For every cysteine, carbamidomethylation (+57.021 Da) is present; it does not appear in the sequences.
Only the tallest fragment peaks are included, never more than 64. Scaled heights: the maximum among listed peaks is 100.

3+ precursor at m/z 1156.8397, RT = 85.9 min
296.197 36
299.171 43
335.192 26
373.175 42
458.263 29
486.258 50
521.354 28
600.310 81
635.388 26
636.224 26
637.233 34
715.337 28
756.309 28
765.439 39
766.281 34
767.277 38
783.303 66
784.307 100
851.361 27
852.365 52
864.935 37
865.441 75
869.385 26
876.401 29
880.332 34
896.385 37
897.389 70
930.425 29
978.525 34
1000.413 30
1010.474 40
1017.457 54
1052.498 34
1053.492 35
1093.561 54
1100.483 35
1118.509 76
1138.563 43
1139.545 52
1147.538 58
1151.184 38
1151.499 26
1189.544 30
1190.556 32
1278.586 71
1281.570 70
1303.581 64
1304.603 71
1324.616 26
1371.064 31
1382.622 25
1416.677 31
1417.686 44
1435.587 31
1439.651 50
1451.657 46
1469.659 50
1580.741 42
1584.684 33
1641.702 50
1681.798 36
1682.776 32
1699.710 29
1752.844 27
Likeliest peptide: GISDLIEHLDCADSDKDDSTYTSSQDHQTSK
Match probability: 99%
Next best: n/a
Theoretical neutral mass: 3467.4907 Da
Share of listed intensity explained: 40%
Cleavages seen: 21 of 30
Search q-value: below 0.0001
Protein: Tyrosine-protein phosphatase non-receptor type 13 (Ptpn13, Q64512)
Residues: 1297-1327
Organism: Mus musculus
Measured neutral mass: 3467.497 Da
Order not fixed by the main ion series: G1-D4, C11-A12, S14-D15, S24-Q25, H27-Q28, T29-K31
Fragment assignments:
- y3, 335.19
- b4, 373.18
- a5, 458.26
- b5, 486.26
- y5, 600.31
- y6, 715.34
- b8, 865.44
- b16-H2O++, 876.40
- y8, 930.43
- b9, 978.53
- y9, 1017.46
- b10, 1093.56
- y10-H2O, 1100.48
- y10, 1118.51
- y11, 1281.57
- b12, 1324.62
- y24++, 1371.06
- y12, 1382.62
- y25++, 1435.59
- b13, 1439.65
- y13-H2O, 1451.66
- y13, 1469.66
- y14, 1584.68
- b15, 1641.70
- y15, 1699.71

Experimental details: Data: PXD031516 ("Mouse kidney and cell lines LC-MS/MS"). This sample is of Mus musculus origin. Sample conditions: genotype: wild type. The digestion used trypsin. Fragmentation: HCD.